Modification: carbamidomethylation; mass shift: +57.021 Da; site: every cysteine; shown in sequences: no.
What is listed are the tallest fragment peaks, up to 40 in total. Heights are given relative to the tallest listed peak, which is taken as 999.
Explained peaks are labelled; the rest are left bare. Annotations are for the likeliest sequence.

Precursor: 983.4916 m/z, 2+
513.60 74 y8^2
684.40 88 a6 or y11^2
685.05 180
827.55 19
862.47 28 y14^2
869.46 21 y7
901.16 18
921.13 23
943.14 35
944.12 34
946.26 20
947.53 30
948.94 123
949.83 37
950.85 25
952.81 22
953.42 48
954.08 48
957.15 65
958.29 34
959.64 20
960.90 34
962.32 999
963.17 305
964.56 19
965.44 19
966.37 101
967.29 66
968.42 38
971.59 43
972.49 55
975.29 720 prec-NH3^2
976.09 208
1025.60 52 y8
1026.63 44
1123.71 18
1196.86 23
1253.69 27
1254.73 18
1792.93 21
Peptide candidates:
#1 [Carbamyl]-AQLQDLNDRFASFIER - 35%

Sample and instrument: The specimen is from Mus musculus. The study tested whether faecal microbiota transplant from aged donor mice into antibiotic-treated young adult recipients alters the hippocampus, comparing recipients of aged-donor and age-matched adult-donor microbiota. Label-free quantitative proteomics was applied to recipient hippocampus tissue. Peptides were produced with trypsin as the protease. Instrument = Orbitrap Fusion ETD; fragmentation = CID. Fragment masses are of low resolution, good to about 0.5 m/z.